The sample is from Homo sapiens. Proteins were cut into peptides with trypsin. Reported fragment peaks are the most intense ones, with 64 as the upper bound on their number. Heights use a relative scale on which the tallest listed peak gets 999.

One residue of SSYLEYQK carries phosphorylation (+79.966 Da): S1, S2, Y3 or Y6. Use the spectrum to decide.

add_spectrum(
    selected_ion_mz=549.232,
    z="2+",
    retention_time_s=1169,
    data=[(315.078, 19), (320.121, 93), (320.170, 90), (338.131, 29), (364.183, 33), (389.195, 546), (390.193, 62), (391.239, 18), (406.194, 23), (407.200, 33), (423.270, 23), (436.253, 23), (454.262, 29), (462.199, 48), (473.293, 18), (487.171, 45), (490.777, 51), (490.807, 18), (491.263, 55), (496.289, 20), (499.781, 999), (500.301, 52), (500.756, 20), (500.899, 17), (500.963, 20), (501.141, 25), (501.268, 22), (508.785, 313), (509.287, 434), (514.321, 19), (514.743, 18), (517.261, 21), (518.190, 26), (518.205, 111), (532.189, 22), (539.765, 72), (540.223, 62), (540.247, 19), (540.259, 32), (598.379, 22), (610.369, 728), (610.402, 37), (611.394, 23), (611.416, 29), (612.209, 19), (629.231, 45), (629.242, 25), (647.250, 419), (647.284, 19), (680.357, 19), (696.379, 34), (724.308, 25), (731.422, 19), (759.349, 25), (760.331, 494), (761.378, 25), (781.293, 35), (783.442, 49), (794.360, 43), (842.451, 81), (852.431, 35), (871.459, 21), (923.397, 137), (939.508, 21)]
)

Agreement with y3 at 518.205, y4 at 647.250 and y5 at 760.331 is found for Y6 but not for Y3. There is a fit between y4 at 647.250, y5 at 760.331 and y6 at 923.397 and Y6, and none between y4 at 647.250, y5 at 760.331 and y6 at 923.397 and S2. Y6 fits y4 at 647.250, y5 at 760.331 and y6 at 923.397; the alternative, S1, fails to. The site is Y6, and the peptide is written SSYLEY[Phospho]QK.

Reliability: very high
Marked peaks: 760.331: y5, 647.250: y4, 923.397: y6, 518.205: y3, 320.121: b3-H2O, 540.223: parent-H2O^2+, 462.199: y6^2+, 629.231: y4-H2O, 338.131: b3, 501.141: int. EY[Phospho]Q